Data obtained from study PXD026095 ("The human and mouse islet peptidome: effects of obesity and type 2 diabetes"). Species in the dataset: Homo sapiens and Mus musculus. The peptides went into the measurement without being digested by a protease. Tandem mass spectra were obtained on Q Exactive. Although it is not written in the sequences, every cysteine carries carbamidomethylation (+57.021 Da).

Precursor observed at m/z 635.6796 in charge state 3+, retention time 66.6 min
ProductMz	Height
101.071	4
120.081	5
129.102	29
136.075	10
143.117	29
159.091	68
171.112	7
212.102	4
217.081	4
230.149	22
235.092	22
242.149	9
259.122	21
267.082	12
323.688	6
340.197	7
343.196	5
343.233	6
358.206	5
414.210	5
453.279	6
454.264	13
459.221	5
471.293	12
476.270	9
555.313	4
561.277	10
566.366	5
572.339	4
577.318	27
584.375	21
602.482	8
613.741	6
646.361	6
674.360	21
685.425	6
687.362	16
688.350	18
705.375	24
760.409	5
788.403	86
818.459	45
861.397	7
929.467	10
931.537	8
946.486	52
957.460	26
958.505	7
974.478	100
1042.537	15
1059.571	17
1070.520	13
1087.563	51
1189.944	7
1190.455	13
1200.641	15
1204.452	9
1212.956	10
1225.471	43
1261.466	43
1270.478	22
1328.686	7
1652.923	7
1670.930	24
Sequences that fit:
1. AARDFINWLIQTKITD: very high, 99%
PTMs: none
Monoisotopic mass: 1904.0156 Da
Mass error: +0.7 ppm
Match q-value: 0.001
From protein: Pro-glucagon (GCG, P01275)
Labelled peaks:
974.478 b8
788.403 b7
159.091 Imm-W
946.486 a8
1087.563 b9
818.459 y7
577.318 y5
957.460 b8-NH3
705.375 y6
1670.930 b14
235.092 y2
230.149 int TK
674.360 b6
688.350 y6-NH3
1059.571 a9
687.362 y6-H2O
1200.641 b10
471.293 int IQTK
561.277 b5
476.270 y4
242.149 int IQ
931.537 y8
1652.923 b14-H2O
340.197 int QTK-H2O
646.361 a6
343.233 int TKI
358.206 int QTK
414.210 b4
760.409 a7
120.081 Imm-F
343.196 int IQT
101.071 Imm-Q
217.081 y2-H2O